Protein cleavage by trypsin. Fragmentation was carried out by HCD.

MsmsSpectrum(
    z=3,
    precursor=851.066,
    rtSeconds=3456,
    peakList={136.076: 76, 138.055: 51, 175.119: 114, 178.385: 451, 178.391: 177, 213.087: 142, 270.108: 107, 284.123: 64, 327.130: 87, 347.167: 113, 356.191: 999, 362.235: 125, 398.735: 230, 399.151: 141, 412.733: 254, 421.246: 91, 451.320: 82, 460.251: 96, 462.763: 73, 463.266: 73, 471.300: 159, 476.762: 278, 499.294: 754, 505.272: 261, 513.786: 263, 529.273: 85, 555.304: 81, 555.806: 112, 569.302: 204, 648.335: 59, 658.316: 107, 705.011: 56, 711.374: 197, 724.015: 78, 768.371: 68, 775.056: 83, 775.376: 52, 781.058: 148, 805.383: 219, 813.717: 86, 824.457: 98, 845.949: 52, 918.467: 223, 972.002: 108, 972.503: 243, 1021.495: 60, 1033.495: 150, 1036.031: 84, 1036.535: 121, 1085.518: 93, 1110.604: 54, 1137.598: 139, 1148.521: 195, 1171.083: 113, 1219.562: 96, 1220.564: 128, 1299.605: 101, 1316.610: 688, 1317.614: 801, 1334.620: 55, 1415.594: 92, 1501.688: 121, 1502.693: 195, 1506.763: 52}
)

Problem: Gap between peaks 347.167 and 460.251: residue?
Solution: They sit 113.084 apart, and that matches leucine or isoleucine (L/I) (residue mass 113.084).

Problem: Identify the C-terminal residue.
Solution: Arginine, written R.

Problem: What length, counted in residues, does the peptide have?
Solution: The peptide has 20 residues.

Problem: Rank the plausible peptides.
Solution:
1) [TMTpro]-GHPDLQGQPADDIFES[Phospho]IGDR, 99%

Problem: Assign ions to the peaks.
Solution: 175.119 y1, 213.087 int. PD, 284.123 int. PAD, 347.167 y3, 356.191 b4^2+, 362.235 b1, 399.151 int. PADD, 412.733 b5^2+, 460.251 y4, 471.300 a2, 476.762 b6^2+, 499.294 b2, 505.272 b7^2+, 529.273 y5-H3PO4, 569.302 b8^2+, 658.316 y6-H3PO4, 711.374 b4, 768.371 b12^2+, 805.383 y7-H3PO4, 824.457 b5, 918.467 y8-H3PO4, 1033.495 y9-H3PO4, 1137.598 b8, 1148.521 y10-H3PO4, 1219.562 y11-H3PO4, 1220.564 y11-H3PO4 isotope, 1316.610 y12-H3PO4, 1317.614 y12-H3PO4 isotope, 1501.688 y14-H3PO4, 1502.693 y14-H3PO4 isotope

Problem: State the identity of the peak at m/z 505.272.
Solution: The ion b7^2+ accounts for m/z 505.272: the first 7 residues (GHPDLQG), charge 2+.

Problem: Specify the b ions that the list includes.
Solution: b1, b2, b4, b5, b6, b7, b8 and b12.

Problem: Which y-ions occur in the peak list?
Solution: y1, y3 and y4.

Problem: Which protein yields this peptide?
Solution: Protein ERGIC-53 (Lman1, Q9D0F3), residues 318 to 337.